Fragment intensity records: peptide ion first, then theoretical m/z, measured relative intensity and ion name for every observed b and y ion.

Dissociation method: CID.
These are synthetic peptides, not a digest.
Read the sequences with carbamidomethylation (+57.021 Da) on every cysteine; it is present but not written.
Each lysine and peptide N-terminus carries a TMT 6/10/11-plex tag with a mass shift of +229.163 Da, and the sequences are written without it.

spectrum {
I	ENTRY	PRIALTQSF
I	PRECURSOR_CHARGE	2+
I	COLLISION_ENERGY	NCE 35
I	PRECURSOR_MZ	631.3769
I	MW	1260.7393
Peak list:
253.118   10% <y2>
334.226   5% <b4²⁺>
381.177   2% <y3>
390.768   10% <b5²⁺>
441.292   20% <b6²⁺>
482.225   9% <y4>
483.324   27% <b2>
505.321   100% <b7²⁺>
548.837   72% <b8²⁺>
595.309   2% <y5>
596.408   10% <b3>
666.346   2% <y6>
667.445   13% <b4>
779.430   1% <y7>
780.529   27% <b5>
881.577   21% <b6>
1009.636   21% <b7>
1096.668   3% <b8>
}

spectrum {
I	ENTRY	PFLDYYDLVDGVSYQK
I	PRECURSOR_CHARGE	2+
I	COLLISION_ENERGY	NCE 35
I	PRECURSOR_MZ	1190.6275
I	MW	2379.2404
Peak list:
376.276   6% <y1>
474.291   9% <b2>
504.334   7% <y2>
587.375   9% <b3>
667.398   10% <y3>
702.402   63% <b4>
754.430   26% <y4>
853.498   3% <y5>
865.466   15% <b5>
910.520   100% <y6>
1025.547   26% <y7>
1027.520   2% <y15²⁺>
1028.529   13% <b6>
1124.615   15% <y8>
1143.556   66% <b7>
1237.699   39% <y9>
1256.640   20% <b8>
1352.726   14% <y10>
1355.708   19% <b9>
1470.735   63% <b10>
1515.789   10% <y11>
1527.757   6% <b11>
1626.825   10% <b12>
1678.853   26% <y12>
1713.857   2% <b13>
1793.880   7% <y13>
1906.964   3% <y14>
}

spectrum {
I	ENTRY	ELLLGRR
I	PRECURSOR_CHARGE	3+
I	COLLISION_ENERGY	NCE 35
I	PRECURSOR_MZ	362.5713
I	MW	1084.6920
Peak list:
175.119   51% <y1>
194.624   6% <y3²⁺>
251.166   33% <y4²⁺>
307.708   7% <y5²⁺>
331.220   31% <y2>
364.250   16% <y6²⁺>
388.242   49% <y3>
456.297   80% <b6²⁺>
472.297   100% <b2>
501.326   25% <y4>
585.381   84% <b3>
614.410   2% <y5>
698.465   7% <b4>
755.486   5% <b5>
}

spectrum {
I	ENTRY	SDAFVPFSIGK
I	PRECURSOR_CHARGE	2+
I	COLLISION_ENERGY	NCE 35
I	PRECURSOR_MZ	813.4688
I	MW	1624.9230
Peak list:
317.202   2% <b1>
376.276   4% <y1>
432.229   21% <b2>
433.297   16% <y2>
503.266   10% <b3>
546.381   5% <y3>
633.413   8% <y4>
650.335   45% <b4>
749.403   72% <b5>
780.482   6% <y5>
846.456   2% <b6>
877.534   100% <y6>
976.603   12% <y7>
993.524   4% <b7>
1080.556   2% <b8>
1123.671   7% <y8>
1193.640   3% <b9>
1194.708   17% <y9>
1250.662   3% <b10>
1309.735   2% <y10>
}

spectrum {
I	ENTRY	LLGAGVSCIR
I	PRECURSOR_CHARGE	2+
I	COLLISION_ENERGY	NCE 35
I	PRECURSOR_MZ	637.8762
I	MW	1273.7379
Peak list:
288.203   3% <y2>
343.254   60% <b1>
448.234   3% <y3>
456.338   36% <b2>
513.360   21% <b3>
535.266   10% <y4>
584.397   26% <b4>
641.418   29% <b5>
691.356   26% <y6>
740.487   32% <b6>
762.393   16% <y7>
819.414   87% <y8>
827.519   17% <b7>
932.498   100% <y9>
987.549   18% <b8>
1100.634   13% <b9>
}

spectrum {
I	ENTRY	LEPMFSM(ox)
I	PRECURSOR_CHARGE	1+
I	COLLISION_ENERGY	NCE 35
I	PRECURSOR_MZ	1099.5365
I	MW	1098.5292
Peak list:
343.254   10% <b1>
400.154   3% <y3>
472.297   100% <b2>
531.194   1% <y4>
569.350   5% <b3>
628.247   33% <y5>
700.390   33% <b4>
757.290   5% <y6>
847.459   75% <b5>
934.491   74% <b6>
}

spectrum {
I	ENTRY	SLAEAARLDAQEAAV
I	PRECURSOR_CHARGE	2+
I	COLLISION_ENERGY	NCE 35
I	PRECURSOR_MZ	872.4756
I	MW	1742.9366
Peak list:
317.202   3% <b1>
430.286   5% <b2>
464.774   4% <b7²⁺>
501.323   6% <b3>
521.316   1% <b8²⁺>
557.796   2% <y11²⁺>
578.830   50% <b9²⁺>
614.348   3% <b10²⁺>
630.366   13% <b4>
678.378   18% <b11²⁺>
701.403   7% <b5>
742.899   80% <b12²⁺>
772.440   7% <b6>
778.418   100% <b13²⁺>
813.936   100% <b14²⁺>
928.541   3% <b7>
972.511   3% <y9>
1041.625   2% <b8>
1043.548   4% <y10>
1114.585   11% <y11>
1156.652   12% <b9>
1227.689   4% <b10>
1243.628   5% <y12>
1314.665   7% <y13>
1355.748   3% <b11>
1427.749   4% <y14>
1484.791   2% <b12>
}

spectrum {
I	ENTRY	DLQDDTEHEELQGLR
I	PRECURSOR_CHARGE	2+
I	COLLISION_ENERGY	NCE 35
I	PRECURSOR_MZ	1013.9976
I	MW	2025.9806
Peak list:
345.224   28% <y3>
458.281   12% <b2>
473.283   4% <y4>
586.367   42% <y5>
592.275   5% <b8²⁺>
656.796   7% <b9²⁺>
663.818   1% <y11²⁺>
701.367   88% <b4>
715.410   28% <y6>
721.331   19% <y12²⁺>
777.860   10% <b11²⁺>
785.361   2% <y13²⁺>
816.394   100% <b5>
841.889   23% <b12²⁺>
844.452   18% <y7>
870.400   15% <b13²⁺>
917.441   13% <b6>
926.942   7% <b14²⁺>
981.511   72% <y8>
1046.484   30% <b7>
1110.554   12% <y9>
1183.543   14% <b8>
1211.601   100% <y10>
1312.585   18% <b9>
1326.628   78% <y11>
1441.655   36% <y12>
1554.712   6% <b11>
1569.714   8% <y13>
1682.798   26% <y14>
1739.792   2% <b13>
1852.876   8% <b14>
}

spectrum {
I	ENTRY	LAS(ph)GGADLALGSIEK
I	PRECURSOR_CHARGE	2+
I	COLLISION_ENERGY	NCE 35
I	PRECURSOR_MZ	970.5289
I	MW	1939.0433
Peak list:
343.254   16% <b1>
376.276   36% <y1>
414.291   15% <b2>
473.792   4% <y7²⁺>
505.318   19% <y2>
530.334   1% <y8²⁺>
581.290   2% <b3>
587.848   2% <y9²⁺>
618.402   15% <y3>
638.311   3% <b4>
651.877   2% <y11²⁺>
680.388   1% <y12²⁺>
695.333   4% <b5>
705.434   14% <y4>
762.456   52% <y5>
763.887   15% <y13²⁺>
766.370   11% <b6>
799.405   6% <y14²⁺>
875.540   46% <y6>
881.397   52% <b7>
946.577   43% <y7>
994.481   15% <b8>
1059.661   100% <y8>
1065.518   19% <b9>
1174.688   21% <y9>
1178.602   19% <b10>
1235.623   7% <b11>
1245.725   8% <y10>
1302.747   9% <y11>
1322.656   3% <b12>
1359.768   53% <y12>
1435.740   4% <b13>
1526.766   4% <y13>
1564.782   13% <b14>
1597.804   5% <y14>
}

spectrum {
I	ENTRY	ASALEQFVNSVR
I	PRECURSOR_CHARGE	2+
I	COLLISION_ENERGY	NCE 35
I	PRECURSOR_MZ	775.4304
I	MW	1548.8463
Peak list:
274.187   5% <y2>
301.207   38% <b1>
361.219   9% <y3>
388.239   38% <b2>
459.276   63% <b3>
475.262   21% <y4>
572.361   61% <b4>
574.331   20% <y5>
701.403   100% <b5>
721.399   34% <y6>
829.462   66% <b6>
849.458   88% <y7>
976.530   62% <b7>
978.500   66% <y8>
1075.599   64% <b8>
1091.584   55% <y9>
1162.621   38% <y10>
1189.641   24% <b9>
1249.654   88% <y11>
1276.673   14% <b10>
1375.742   19% <b11>
}

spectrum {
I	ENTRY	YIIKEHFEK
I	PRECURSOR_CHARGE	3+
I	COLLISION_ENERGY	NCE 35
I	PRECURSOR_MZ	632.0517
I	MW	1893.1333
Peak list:
188.642   2% <y1²⁺>
376.276   48% <y1>
393.234   21% <b1>
395.226   9% <y4²⁺>
488.833   22% <b4²⁺>
505.318   38% <y2>
506.318   32% <b2>
553.355   100% <b5²⁺>
619.402   23% <b3>
621.884   82% <b6²⁺>
638.377   12% <y6²⁺>
652.387   51% <y3>
694.919   56% <y7²⁺>
751.461   70% <y8²⁺>
759.940   41% <b8²⁺>
789.446   43% <y4>
918.488   16% <y5>
976.660   3% <b4>
1105.702   15% <b5>
1242.761   2% <b6>
}